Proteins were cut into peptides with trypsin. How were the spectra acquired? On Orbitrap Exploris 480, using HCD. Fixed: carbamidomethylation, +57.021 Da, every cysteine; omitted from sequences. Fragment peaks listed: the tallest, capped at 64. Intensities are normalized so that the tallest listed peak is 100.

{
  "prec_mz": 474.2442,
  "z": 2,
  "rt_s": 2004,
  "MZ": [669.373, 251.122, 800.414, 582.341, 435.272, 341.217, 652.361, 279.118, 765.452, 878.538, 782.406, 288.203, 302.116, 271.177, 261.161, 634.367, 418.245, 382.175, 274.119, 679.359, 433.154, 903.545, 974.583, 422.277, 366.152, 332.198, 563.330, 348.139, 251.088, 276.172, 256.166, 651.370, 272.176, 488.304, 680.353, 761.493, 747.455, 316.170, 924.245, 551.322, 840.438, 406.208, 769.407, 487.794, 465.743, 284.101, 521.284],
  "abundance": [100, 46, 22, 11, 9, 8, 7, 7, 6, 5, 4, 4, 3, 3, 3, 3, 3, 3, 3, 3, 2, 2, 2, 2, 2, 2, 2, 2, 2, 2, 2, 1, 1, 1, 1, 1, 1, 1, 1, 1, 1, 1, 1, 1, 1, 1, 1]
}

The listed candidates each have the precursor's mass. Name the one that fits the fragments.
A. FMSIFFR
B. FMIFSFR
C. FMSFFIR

The answer is FMSFFIR, option C.

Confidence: very strong
Marked peaks: 251.122 -> a2; 261.161 -> int. FI; 271.177 -> y2-17; 279.118 -> b2; 288.203 -> y2; 348.139 -> b3-18; 366.152 -> b3; 382.175 -> int. SFF; 418.245 -> y3-17; 435.272 -> y3; 582.341 -> y4; 669.373 -> y5; 782.406 -> y6-18; 800.414 -> y6